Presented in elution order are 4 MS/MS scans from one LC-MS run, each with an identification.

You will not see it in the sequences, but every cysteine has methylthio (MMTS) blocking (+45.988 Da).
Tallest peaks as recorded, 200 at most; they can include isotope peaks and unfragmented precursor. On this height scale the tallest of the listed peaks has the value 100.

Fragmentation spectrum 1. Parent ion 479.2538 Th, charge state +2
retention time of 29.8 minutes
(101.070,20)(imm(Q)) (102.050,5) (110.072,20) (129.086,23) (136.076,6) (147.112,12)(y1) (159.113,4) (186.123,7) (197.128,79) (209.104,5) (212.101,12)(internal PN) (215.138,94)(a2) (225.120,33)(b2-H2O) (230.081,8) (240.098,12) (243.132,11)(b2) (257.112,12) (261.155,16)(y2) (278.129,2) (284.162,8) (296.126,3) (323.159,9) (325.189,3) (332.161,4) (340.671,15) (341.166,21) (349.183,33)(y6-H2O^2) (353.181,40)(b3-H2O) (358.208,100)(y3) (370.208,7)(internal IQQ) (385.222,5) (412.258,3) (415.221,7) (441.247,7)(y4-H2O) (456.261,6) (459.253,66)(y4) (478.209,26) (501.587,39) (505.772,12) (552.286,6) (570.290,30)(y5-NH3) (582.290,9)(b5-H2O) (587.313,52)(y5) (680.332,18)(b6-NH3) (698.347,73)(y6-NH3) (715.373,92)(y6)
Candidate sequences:
1. EIQQTPNK 99%

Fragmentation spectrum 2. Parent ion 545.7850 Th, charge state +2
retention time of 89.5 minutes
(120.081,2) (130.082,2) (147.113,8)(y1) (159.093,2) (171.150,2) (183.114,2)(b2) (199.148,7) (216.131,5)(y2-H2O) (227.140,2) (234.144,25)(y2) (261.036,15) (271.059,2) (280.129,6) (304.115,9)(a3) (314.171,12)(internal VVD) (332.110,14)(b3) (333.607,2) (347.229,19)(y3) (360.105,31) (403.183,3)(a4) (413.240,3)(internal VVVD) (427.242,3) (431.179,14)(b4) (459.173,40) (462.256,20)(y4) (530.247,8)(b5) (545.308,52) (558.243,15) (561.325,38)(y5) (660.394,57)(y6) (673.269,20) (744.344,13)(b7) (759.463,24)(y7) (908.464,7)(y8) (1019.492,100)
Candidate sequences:
1. VT(-h2o)CVVVDISK 90%

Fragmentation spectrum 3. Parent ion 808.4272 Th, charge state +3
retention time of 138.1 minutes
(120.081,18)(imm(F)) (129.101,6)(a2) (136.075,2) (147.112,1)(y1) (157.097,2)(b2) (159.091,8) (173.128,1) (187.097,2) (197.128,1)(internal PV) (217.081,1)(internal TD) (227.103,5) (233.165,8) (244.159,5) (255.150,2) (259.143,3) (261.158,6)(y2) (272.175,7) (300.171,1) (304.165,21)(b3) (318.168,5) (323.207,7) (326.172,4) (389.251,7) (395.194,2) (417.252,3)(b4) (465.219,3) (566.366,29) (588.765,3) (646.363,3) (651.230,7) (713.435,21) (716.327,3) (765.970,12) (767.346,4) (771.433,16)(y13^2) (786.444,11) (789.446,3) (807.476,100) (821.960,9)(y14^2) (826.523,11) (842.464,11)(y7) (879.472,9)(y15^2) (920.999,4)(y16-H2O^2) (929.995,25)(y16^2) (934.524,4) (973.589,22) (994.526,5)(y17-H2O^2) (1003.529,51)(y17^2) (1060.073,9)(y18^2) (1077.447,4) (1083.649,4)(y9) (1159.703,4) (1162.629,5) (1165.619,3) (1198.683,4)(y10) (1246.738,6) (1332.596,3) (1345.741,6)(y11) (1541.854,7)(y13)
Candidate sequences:
1. VGFIFTDTPVFDLKPIIEENK as its M+1 isotope 90%

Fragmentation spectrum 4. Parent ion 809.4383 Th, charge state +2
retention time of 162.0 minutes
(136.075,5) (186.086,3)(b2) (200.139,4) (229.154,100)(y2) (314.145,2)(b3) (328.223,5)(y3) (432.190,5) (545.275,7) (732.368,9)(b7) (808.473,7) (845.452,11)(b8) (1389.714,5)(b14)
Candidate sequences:
1. GQQSFLAILGSGMVPL 90%

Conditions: The peptides result from digestion with trypsin. MS used: LTQ Orbitrap Elite.